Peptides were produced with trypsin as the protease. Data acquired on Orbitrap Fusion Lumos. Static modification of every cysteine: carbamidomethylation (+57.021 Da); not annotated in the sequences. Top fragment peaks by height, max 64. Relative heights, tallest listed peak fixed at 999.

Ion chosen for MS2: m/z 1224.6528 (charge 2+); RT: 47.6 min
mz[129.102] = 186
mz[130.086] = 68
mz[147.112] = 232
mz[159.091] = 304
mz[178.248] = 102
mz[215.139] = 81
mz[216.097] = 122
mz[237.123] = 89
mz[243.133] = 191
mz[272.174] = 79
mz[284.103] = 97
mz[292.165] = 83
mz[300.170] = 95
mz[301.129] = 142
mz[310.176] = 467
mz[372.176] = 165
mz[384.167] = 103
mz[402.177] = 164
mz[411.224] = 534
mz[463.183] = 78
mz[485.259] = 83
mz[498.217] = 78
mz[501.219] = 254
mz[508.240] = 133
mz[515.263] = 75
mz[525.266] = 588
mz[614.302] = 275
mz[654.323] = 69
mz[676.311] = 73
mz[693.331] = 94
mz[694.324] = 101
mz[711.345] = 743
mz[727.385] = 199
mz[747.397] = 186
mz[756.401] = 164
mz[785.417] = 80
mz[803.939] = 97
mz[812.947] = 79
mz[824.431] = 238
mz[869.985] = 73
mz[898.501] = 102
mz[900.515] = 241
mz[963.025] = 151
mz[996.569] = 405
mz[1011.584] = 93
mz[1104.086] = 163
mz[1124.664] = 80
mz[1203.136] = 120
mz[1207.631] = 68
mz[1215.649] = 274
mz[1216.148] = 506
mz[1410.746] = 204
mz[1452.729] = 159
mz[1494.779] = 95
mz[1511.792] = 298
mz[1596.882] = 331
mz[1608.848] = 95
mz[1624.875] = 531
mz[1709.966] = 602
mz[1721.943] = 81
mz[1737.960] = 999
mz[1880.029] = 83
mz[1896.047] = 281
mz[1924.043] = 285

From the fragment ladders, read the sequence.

The neutral mass of the precursor (m/z 1224.6528, 2+) is 2447.291 Da.

y series, read from the C-terminus, beginning at water plus a proton (19.018):
y1 147.112: +128.094 = K
y2 310.176: +163.064 = Y
y3 411.224: +101.048 = T
y4 525.266: +114.042 = N
y5 711.345: +186.079 = W
y6 824.431: +113.086 = L/I
y(n) 1452.729: +628.298 = a stretch that the mass alone does not identify
y(n) 1608.848: +156.119 = R
Final y -> MH+: 839.45 = a stretch that the mass alone does not identify

In the b series, reading runs from the N-terminus and begins at a proton (1.007):
b2 243.133: +242.126 = maybe E + L/I, or K + N; order not shown
b3 372.176: +129.043 = E
b4 501.219: +129.043 = E
b5 614.302: +113.083 = L/I
b6 727.385: +113.083 = L/I
b8 996.569: +269.184 = maybe L/I + R; order not shown
b(n) 1410.746: +414.177 = a stretch that the mass alone does not identify
b(n) 1511.792: +101.046 = T
b(n) 1624.875: +113.083 = L/I
b(n) 1737.960: +113.085 = L/I
b(n) 1924.043: +186.083 = W

Between the cleavages of b 727.385 and y 1608.848, by the precursor mass: 113.07 = L/I

Combined: <242.126>EELLLR<414.177>TLLWNTYK. These steps give only the mass of each gap. Read L as L or I.

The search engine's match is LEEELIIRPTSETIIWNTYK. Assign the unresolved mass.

The gap of 242.126 is LE, calculated 242.127.
The gap of 414.177 is PTSE, calculated 414.175.
Total: 2447.295 Da calculated, 2447.291 Da from the precursor.

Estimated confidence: 0.99
Fragment ions:
- 1737.960: b15
- 711.345: y5
- 1709.966: a15
- 525.266: y4
- 411.224: y3
- 1624.875: b14
- 1216.148: parent-NH3++
- 310.176: y2
- 996.569: b8
- 1596.882: a14
- 159.091: W immonium
- 1511.792: b13
- 1924.043: b16
- 1896.047: a16
- 614.302: b5
- 1215.649: parent-H2O++
- 501.219: b4
- 824.431: y6
- 147.112: y1
- 1410.746: b12
- 727.385: b6
- 243.133: b2
- 747.397: b13-H2O++
- 129.102: y1-H2O
- 372.176: b3
- 402.177: WNT internal
- 756.401: b13++
- 1452.729: y12
- 301.129: WN internal
- 508.240: y4-NH3
- 216.097: NT internal
- 384.167: WNT-H2O internal
- 694.324: y5-NH3
- 803.939: b14-H2O++
- 1494.779: b13-NH3
- 1608.848: y13
- 300.170: IW internal
- 693.331: y5-H2O
- 485.259: EELI internal
- 292.165: y2-H2O
- 215.139: a2
- 272.174: IW-CO internal
- 812.947: b14++
- 515.263: IWNT internal
- 130.086: y1-NH3